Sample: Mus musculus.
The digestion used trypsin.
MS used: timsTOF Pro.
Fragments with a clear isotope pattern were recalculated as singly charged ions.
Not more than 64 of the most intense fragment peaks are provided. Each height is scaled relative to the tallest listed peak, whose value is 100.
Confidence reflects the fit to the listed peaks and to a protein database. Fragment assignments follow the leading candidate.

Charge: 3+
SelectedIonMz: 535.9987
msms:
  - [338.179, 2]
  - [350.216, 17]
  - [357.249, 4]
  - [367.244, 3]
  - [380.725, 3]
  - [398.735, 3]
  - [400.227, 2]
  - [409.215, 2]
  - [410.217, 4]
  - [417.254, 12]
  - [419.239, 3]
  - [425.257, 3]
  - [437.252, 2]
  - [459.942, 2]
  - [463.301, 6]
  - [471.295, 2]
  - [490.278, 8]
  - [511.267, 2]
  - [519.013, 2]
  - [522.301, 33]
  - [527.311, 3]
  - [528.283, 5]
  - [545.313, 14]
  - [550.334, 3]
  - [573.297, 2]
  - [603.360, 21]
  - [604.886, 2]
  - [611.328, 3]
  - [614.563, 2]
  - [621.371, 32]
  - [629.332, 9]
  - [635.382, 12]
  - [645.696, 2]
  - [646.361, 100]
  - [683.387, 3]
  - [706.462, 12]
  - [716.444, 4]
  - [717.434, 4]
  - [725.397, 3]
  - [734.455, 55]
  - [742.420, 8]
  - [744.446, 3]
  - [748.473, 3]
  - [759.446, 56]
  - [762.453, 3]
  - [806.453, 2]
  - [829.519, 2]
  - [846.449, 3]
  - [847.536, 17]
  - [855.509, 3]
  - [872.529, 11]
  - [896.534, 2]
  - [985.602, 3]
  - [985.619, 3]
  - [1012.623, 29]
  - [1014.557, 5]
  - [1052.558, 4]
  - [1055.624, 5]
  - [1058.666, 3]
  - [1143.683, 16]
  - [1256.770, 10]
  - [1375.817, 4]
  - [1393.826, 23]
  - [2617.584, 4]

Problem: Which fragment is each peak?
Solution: 338.179 -> internal HLS, 350.216 -> b3, 400.227 -> y3-17, 409.215 -> internal HLSA, 417.254 -> y3, 437.252 -> internal VHLS, 463.301 -> b4, 528.283 -> y4-17, 545.313 -> y4, 550.334 -> b5, 603.360 -> b6-18, 621.371 -> b6, 629.332 -> y5-17, 646.361 -> y5, 706.462 -> a7, 716.444 -> b13(2+), 734.455 -> b7, 742.420 -> y6-17, 759.446 -> y6, 829.519 -> b8-18, 847.536 -> b8, 855.509 -> y7-17, 872.529 -> y7, 985.619 -> y8, 1143.683 -> y10, 1256.770 -> y11, 1375.817 -> y12-18, 1393.826 -> y12

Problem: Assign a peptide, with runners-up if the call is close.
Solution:
1. LVHLSALIITQNKR, 99%

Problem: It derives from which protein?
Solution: CST complex subunit CTC1 (Ctc1, Q5SUQ9), residues 230 to 243.

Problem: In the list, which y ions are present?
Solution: y3, y4, y5, y6, y7, y8, y10, y11 and y12.

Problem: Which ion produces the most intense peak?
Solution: The identity of the m/z 646.361 peak is y5: the last 5 residues (TQNKR), charge 1+.